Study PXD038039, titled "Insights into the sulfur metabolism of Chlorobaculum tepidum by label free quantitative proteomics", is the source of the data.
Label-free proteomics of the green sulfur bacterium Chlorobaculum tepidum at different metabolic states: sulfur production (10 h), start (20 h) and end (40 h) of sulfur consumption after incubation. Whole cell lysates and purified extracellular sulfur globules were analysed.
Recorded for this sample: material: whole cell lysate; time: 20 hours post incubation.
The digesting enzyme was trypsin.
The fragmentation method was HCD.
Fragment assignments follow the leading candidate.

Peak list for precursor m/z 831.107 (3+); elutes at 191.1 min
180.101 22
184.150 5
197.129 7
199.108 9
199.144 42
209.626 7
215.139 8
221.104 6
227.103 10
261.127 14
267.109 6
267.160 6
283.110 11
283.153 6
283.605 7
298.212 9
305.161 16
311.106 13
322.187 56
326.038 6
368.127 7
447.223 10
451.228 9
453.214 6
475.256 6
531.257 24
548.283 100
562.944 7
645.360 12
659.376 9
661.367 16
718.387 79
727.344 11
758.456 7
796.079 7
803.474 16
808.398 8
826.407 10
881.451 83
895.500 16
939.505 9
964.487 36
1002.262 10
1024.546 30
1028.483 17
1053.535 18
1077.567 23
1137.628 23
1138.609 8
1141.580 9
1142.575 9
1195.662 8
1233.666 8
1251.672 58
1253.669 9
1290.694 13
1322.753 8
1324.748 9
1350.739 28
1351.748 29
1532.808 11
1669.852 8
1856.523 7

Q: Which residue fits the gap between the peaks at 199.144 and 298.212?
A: gap=99.068; residue=valine (V); residue mass=99.068

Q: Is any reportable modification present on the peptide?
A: Yes, report oxidation on M15.

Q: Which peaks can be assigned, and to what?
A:
322.187 → y2
451.228 → y3
548.283 → y4
661.367 → y5
718.387 → y6
881.451 → y7
1028.483 → y8
1141.580 → y9
199.144 → b2
298.212 → b3
645.360 → b6
895.500 → b8
1024.546 → b9
1137.628 → b10
1251.672 → b12
1350.739 → b13
305.161 → y2-NH3
531.257 → y4-NH3
964.487 → y8-CH4SO
1077.567 → y9-CH4SO
1532.808 → y14-CH4SO
1233.666 → b12-H2O
1322.753 → a13
199.108 → int(PE-CO)
227.103 → int(PE)
261.127 → int(LM[+15.9949])
267.109 → int(HE)
283.110 → int(M[+15.9949]Y-CO)
311.106 → int(M[+15.9949]Y)
368.127 → int(M[+15.9949]YG)
447.223 → int(VFEA)
475.256 → int(VVFE)
1142.575 → y9 isotope
1351.748 → b13 isotope

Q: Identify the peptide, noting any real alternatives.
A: VVVFEALHELGGVLM[+15.9949]YGIPEFR (confidence 99%)